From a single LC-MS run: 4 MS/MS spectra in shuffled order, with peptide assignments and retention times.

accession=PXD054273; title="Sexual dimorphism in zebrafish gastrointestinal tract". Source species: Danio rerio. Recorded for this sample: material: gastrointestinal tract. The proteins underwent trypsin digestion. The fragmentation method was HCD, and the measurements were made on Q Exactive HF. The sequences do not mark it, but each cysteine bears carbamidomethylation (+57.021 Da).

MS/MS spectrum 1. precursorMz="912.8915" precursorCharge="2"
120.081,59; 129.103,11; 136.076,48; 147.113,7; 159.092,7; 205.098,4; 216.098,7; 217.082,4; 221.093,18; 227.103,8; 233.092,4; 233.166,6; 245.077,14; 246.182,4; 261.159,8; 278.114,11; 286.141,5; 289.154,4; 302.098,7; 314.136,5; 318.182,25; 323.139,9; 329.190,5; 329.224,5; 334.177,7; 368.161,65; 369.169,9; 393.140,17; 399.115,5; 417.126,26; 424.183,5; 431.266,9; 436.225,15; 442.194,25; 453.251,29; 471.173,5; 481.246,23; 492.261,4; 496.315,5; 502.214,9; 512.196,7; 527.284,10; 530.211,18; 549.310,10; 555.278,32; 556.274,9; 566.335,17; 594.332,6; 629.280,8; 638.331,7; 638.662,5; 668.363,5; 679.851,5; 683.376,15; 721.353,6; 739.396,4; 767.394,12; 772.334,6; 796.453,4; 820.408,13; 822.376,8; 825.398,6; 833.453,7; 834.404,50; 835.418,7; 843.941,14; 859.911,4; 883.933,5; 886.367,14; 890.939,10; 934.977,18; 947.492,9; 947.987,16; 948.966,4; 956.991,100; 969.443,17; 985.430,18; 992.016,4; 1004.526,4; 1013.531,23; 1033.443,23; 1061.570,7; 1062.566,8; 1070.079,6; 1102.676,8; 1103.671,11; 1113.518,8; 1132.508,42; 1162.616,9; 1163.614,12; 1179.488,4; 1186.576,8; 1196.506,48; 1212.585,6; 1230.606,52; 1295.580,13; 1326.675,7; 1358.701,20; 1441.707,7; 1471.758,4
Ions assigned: y6 at 772.334 | y7 +N at 886.367 | y8 +F at 1033.443 | y9 +Y at 1196.506 | y10 +V at 1295.580 | b2 +DE at 245.077 | b3 +G at 302.098 | b4 +D at 417.126 | b5 +L at 530.211 | b6 +V at 629.280 | y4-CH4SO at 492.261 | y7-CH4SO at 822.376 | y8-CH4SO at 969.443 | y9-CH4SO at 1132.508 | y9-NH3 at 1179.488 | b4-H2O at 399.115 | b5-H2O at 512.196 | a2 at 217.082 | a5 at 502.214 | internal GDL at 286.141 | imm F at 120.081 | imm Y at 136.076
Match: DEGDLVYFNTDYAM(ox)R, 99%
tR = 65.5 min

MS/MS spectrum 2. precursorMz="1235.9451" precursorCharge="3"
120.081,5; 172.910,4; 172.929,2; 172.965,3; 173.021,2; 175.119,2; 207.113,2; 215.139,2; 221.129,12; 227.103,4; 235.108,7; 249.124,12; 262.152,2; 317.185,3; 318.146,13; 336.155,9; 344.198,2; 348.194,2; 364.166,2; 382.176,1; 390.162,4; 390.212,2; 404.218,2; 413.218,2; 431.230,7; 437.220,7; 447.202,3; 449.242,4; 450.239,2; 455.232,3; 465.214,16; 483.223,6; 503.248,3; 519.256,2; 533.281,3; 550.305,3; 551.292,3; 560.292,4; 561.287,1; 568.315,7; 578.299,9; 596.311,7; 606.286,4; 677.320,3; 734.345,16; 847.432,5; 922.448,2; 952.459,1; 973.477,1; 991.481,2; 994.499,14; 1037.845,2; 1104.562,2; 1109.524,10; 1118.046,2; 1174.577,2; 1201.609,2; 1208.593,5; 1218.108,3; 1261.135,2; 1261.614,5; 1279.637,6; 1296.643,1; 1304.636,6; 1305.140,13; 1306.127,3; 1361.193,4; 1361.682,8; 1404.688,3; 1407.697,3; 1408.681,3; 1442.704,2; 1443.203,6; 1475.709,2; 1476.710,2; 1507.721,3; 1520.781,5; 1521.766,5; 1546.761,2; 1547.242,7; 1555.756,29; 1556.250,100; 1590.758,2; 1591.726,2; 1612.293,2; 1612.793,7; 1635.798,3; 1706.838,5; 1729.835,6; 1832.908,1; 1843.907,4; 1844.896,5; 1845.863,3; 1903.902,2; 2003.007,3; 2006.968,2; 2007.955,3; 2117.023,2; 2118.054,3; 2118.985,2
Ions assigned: y1 +R at 175.119 | y2 +S at 262.152 | y3 +Q at 390.212 | y4 +E at 519.256 | y5 +S at 606.286 | y6 +A at 677.320 | y7 +G at 734.345 | y8 +I at 847.432 | y9 +F at 994.499 | y10 +D at 1109.524 | y11 +V at 1208.593 | y12 +A at 1279.637 | y13 +Q at 1407.697 | y14 +L at 1520.781 | y15 +D at 1635.798 | y16 +A at 1706.838 | y17 +H at 1843.907 | y17(2+) at 922.448 | y18 +Y at 2006.968 | y23(2+) at 1261.135 | y24(2+) +S at 1304.636 | y25(2+) +L at 1361.193 | y26(2+) +Y at 1442.704 | y28(2+) +PE at 1555.756 | y29(2+) +L at 1612.293 | b2 +TF at 249.124 | b3 +S at 336.155 | b4 +F at 483.223 | b5 +L at 596.311 | y12-H2O at 1261.614 | y28-H2O(2+) at 1546.761 | y28-NH3(2+) at 1547.242 | b3-H2O at 318.146 | b4-H2O at 465.214 | b5-H2O at 578.299 | b16-H2O at 1844.896 | b17-H2O(2+) at 991.481 | a2 at 221.129 | a4 at 455.232 | a5 at 568.315 | internal FS-CO at 207.113 | internal PE at 227.103 | internal FS at 235.108 | internal SFL at 348.194 | internal FSF-H2O at 364.166 | internal FSF at 382.176 | internal LPEY at 503.248 | imm F at 120.081 | y24(2+)+i at 1305.140 | y26(2+)+i at 1443.203 | y28(2+)+i at 1556.250 | y29(2+)+i at 1612.793 | y18+i at 2007.955
Match: TFSFLPEYLSSSLNLYHADLQAVDFIGASEQSR, 99%
tR = 75.9 min

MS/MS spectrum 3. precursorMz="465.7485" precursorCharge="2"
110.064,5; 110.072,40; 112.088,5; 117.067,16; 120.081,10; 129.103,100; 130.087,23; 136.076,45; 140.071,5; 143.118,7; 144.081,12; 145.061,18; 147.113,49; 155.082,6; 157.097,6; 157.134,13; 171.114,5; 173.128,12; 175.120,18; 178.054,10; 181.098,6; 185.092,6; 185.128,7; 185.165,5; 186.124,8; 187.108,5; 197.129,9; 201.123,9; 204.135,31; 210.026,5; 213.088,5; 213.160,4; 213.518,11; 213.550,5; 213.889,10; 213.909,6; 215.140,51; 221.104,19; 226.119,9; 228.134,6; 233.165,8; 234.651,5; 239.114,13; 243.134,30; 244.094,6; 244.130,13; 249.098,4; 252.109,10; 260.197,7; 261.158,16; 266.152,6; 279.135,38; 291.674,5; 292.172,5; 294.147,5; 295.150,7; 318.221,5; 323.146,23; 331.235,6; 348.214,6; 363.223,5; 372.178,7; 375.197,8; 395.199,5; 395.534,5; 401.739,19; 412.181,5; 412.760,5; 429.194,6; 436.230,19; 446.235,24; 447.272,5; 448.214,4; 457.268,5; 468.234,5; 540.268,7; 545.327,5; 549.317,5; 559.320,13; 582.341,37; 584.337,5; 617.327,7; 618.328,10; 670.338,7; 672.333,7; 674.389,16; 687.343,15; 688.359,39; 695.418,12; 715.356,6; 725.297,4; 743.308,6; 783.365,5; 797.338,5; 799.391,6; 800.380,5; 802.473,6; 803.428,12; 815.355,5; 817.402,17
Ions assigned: y1 +K at 147.113 | y2 +N at 261.158 | y3 +N at 375.197 | y4 +A at 446.235 | y5 +I at 559.320 | y6 +E at 688.359 | y7 +E at 817.402 | b2 +LE at 243.134 | b3 +E at 372.178 | b6 +IAN at 670.338 | y1-H2O at 129.103 | y1-NH3 at 130.087 | y2-NH3 at 244.130 | y7-H2O at 799.391 | y7-NH3 at 800.380 | a2 at 215.140
Match: LEEIANNK, 99%
tR = 9.4 min

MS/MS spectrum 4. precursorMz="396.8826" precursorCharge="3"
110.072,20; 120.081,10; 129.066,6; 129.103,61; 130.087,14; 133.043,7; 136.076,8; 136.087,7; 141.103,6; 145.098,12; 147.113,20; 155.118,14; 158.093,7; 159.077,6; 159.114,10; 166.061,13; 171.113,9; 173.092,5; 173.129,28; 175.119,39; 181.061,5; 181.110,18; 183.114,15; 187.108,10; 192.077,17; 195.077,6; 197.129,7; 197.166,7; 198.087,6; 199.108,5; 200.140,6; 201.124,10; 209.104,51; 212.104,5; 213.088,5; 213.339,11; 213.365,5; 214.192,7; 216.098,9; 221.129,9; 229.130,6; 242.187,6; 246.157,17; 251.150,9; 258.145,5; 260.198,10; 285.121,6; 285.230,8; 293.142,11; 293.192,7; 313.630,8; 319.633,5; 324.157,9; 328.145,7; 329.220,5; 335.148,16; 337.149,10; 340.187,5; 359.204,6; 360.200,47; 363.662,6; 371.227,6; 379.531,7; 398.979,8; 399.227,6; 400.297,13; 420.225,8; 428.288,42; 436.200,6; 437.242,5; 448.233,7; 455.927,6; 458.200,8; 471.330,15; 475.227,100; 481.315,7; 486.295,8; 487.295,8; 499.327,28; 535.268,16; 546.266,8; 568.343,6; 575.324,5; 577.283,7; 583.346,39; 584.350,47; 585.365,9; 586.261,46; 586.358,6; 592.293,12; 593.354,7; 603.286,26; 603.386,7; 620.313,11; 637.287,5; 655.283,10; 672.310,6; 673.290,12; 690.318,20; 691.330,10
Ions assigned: y1 +R at 175.119 | y2 +A at 246.157 | y3 +N at 360.200 | y4 +D at 475.227 | y5 +Q at 603.286 | y6 +S at 690.318 | b2 +KI at 242.187 | b3 +S at 329.220 | b4 +V at 428.288 | b5 +A at 499.327 | b6 +S at 586.358 | y1-NH3 at 158.093 | y2-NH3 at 229.130 | y4-NH3 at 458.200 | y5-NH3 at 586.261 | y5-H2O(2+) at 293.142 | y6-H2O at 672.310 | y6-NH3 at 673.290 | y6-NH3(2+) at 337.149 | b5-H2O at 481.315 | b6-H2O at 568.343 | a2 at 214.192 | a5 at 471.330 | internal SVA at 258.145
Match: KISVASQDNAR, 99%
tR = 7.8 min